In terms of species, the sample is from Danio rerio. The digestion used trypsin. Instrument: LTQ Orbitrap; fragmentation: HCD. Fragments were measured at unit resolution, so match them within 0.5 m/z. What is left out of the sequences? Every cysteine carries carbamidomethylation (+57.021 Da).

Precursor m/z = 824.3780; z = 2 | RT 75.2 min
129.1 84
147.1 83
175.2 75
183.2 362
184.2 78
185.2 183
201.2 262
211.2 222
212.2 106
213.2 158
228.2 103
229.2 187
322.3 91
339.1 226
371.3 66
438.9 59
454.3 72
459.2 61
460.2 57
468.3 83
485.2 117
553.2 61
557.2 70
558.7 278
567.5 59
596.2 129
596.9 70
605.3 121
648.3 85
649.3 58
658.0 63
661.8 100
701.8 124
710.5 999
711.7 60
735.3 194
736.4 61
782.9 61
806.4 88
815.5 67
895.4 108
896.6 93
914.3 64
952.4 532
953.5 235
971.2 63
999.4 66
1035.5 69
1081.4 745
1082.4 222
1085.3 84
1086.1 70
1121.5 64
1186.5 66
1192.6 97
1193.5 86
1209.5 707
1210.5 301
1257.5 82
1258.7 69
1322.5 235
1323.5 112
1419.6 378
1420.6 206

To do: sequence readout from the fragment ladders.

Converting the precursor at m/z 824.3780 (2+) to neutral mass gives 1646.741 Da.

Stepping through the y ions from the C-terminus, beginning from water plus a proton (19.018):
y1 175.2: +156.2 = R
y2 322.3: +147.1 = F
y3 485.2: +162.9 = Y
y4 648.3: +163.1 = Y
y5 735.3: +87.0 = S
y6 895.4: +160.1 = C(+57.02)
y7 952.4: +57.0 = G
y8 1081.4: +129.0 = E
y9 1209.5: +128.1 = K/Q
y10 1322.5: +113.0 = L/I
y11 1419.6: +97.1 = P
Step from the last y ion to MH+: 228.1 = a gap (could be D + L/I, or E + V, or M + P, or N + N, in either order)

Result: (228.1 Da)PL(K/Q)EGCSYYFR, incomplete where a mass is shown. Each L may be isoleucine.

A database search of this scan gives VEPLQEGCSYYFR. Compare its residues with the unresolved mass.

228.1 Da is VE, whose residues add up to 228.111.
Total: 1646.740 Da calculated, 1646.741 Da from the precursor.

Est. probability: 0.99
Labelled peaks:
- y1, 175.2
- a2, 201.2
- b2-H2O, 211.2
- b2, 229.2
- y2, 322.3
- y3, 485.2
- y9^2, 605.3
- y4, 648.3
- y10^2, 661.8
- y11^2, 710.5
- y5, 735.3
- prec-H2O^2, 815.5
- y6, 895.4
- y7, 952.4
- y7 M+1, 953.5
- y8, 1081.4
- y8 M+1, 1082.4
- y9-NH3, 1192.6
- y9-NH3 M+1, 1193.5
- y9, 1209.5
- y9 M+1, 1210.5
- y10, 1322.5
- y10 M+1, 1323.5
- y11, 1419.6
- y11 M+1, 1420.6